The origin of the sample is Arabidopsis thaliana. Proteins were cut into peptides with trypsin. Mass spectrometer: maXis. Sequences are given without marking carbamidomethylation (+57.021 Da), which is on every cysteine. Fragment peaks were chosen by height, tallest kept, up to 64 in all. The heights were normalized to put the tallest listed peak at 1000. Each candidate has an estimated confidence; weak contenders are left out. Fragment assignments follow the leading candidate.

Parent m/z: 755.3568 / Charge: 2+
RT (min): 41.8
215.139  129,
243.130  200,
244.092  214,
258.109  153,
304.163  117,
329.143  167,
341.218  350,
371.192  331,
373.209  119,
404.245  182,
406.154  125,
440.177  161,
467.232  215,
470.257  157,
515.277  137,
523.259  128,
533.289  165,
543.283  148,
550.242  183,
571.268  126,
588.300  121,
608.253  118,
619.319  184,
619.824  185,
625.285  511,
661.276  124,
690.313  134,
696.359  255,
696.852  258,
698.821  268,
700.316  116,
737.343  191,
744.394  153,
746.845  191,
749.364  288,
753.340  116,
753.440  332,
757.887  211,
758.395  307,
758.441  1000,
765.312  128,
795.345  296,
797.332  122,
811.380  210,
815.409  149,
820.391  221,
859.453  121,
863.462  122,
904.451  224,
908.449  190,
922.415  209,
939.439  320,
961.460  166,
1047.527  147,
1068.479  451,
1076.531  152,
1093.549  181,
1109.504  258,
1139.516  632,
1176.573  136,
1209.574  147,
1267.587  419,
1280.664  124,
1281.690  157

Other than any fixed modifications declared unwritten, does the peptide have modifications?
No, nothing to report.

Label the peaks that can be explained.
y3 404.245 | y4 533.289 | y5 696.359 | y6 811.380 | y7 939.439 | y8 1068.479 | y9 1139.516 | y10 1267.587 | y11^2 698.821 | b2 243.130 | b3 371.192 | b5 571.268 | y4-H2O 515.277 | y7-NH3 922.415 | y10-H2O^2 625.285 | y11-NH3^2 690.313 | b7-NH3 797.332 | a2 215.139 | p-NH3^2 746.845 | internal-EQA 329.143

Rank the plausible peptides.
IEQAEQDYEKEK (prob. 0.99)

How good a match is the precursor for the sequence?
Error in ppm: -0.3 (calculated m/z 755.3570).

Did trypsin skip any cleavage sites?
Missed cleavage count: 1; located after K10.

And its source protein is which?
Chaperonin 60 subunit beta 1, chloroplastic (CPN60B1, P21240), residues 407 to 418 (other genes whose proteins hold it: 3).

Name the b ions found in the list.
b2, b3 and b5.